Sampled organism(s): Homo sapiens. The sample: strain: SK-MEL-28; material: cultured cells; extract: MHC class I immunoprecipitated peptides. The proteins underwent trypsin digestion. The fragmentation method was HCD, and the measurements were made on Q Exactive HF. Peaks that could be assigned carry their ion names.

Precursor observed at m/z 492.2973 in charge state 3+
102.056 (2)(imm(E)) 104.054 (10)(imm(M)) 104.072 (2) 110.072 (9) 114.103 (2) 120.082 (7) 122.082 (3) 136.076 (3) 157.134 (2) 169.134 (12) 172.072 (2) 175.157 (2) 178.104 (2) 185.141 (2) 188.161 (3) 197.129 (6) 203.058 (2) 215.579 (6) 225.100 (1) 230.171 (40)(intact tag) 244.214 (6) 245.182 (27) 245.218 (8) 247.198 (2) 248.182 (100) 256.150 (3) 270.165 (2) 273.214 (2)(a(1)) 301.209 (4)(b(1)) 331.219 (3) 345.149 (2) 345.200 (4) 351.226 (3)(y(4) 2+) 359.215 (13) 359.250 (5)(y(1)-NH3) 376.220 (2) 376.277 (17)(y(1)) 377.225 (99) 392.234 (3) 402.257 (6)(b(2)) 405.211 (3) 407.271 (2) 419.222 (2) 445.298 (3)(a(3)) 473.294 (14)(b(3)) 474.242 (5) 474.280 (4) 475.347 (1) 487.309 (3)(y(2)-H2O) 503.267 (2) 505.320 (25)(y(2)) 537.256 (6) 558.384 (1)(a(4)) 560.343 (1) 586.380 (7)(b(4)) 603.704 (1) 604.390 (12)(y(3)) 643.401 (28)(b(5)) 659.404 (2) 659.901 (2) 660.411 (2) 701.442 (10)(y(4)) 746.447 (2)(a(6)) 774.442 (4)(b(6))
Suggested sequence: [TMT6plex]-ATAIGMPVEK[TMT6plex] [99%]
Molecular formula: C60[13C]8H117N13[15N]2O18S; Protein match: Major facilitator superfamily domain-containing protein 10 (MFSD10, Q14728); Taxon: Homo sapiens; Precursor neutral mass: 1473.870 Da; Specificity: one end was not made by the enzyme; Order taken from the database: none